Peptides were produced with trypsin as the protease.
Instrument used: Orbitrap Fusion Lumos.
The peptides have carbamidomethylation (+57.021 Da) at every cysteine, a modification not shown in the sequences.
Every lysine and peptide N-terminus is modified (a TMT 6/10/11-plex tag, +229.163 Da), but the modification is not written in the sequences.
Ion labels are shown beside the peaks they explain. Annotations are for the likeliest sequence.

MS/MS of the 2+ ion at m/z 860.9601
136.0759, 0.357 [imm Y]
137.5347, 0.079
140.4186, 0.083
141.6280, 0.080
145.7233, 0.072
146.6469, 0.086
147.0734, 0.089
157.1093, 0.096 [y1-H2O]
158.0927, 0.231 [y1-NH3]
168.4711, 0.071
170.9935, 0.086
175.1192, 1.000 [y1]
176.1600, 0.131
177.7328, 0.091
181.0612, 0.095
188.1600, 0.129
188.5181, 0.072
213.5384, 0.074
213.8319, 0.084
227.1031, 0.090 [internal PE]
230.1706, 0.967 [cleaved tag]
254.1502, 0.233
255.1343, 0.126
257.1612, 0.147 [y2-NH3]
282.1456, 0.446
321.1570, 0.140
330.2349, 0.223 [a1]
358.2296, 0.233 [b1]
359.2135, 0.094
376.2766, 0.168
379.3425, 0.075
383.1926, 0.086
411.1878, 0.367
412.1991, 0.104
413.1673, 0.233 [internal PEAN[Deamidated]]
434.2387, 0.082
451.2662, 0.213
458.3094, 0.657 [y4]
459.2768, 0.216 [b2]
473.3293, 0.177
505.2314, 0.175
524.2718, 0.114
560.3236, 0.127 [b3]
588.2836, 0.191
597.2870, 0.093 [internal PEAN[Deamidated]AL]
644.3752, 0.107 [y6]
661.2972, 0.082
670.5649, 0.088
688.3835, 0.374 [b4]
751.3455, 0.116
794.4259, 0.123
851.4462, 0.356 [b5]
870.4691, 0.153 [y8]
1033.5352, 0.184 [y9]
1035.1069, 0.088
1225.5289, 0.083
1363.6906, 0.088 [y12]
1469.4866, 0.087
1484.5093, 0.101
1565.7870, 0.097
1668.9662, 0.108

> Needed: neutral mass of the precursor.
It comes to 1719.906 Da, via (m/z − 1.00728) × 2.

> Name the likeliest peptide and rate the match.
QTTQYPEAN[Deamidated]ALVR [firm]

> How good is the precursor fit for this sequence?
The m/z calculates to 860.9570, so the error is +3.6 ppm.

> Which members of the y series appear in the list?
y1, y4, y6, y8, y9 and y12.

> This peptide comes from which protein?
Complement C1q subcomponent subunit C (C1qc, Q02105), residues 128 to 140; it is shared, with other genes numbering 1.